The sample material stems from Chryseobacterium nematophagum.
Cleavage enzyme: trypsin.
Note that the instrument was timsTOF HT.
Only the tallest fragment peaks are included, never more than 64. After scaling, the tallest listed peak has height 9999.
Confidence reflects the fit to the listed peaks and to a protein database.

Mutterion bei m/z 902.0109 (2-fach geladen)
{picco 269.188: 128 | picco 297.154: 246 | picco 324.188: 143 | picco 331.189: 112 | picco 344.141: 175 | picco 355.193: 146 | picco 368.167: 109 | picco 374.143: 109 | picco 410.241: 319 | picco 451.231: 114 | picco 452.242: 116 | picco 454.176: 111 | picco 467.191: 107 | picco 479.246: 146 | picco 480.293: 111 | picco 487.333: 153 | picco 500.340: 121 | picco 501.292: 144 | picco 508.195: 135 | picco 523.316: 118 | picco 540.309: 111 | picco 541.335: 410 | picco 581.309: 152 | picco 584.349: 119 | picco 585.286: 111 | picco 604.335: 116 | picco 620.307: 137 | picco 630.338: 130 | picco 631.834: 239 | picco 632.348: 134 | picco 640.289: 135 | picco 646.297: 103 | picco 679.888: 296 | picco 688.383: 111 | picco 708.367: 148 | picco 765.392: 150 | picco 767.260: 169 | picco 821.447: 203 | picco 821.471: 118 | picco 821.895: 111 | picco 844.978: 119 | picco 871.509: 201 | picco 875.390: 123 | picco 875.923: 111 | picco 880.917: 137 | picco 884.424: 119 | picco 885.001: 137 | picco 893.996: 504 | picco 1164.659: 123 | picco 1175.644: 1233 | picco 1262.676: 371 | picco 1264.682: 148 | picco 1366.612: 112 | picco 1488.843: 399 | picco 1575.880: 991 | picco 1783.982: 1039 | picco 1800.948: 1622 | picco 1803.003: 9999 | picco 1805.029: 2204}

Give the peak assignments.
297.154	b(3)-H2O+
410.241	b(4)-H2O+
541.335	b(5)+
688.383	y(11)++
708.367	y(5)+
821.447	y(6)+
844.978	y(14)++
1175.644	y(9)+
1262.676	y(10)+
1488.843	y(12)+
1575.880	y(13)+
1803.003	precursor+

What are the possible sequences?
NISLLSPEKIQEYIR
Confidence in the match: 99%